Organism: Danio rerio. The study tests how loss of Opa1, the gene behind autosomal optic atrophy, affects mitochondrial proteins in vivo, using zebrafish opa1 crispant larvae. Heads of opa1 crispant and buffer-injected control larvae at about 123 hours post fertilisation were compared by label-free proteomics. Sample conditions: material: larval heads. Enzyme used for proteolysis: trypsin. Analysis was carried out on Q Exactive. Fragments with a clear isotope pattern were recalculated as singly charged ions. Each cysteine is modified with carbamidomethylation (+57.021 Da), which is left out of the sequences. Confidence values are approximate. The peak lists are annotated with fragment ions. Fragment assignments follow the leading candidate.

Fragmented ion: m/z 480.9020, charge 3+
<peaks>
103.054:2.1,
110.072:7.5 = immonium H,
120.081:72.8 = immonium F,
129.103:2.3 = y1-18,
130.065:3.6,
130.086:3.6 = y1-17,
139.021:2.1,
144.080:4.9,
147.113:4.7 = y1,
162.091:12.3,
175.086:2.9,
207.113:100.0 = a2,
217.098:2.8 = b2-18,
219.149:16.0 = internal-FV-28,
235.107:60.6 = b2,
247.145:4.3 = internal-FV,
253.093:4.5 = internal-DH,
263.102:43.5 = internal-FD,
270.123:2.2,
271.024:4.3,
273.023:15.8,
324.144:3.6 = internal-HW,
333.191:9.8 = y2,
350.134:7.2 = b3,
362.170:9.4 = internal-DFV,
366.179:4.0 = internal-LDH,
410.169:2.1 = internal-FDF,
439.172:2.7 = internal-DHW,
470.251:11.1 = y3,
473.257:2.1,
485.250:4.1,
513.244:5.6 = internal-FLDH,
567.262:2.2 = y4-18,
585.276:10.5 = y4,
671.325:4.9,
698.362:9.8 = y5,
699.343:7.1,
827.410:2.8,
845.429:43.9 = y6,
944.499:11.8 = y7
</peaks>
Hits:
* SFDFVFLDHWK, 99%
Theoretical neutral mass: 1439.6874 Da | Error: -2.2 ppm | Bond coverage: 9 of 10 | From protein: Catechol O-methyltransferase A (comta, F4ZGF2) | Residues: 176-186 | Stretches of unproven order: S1-F2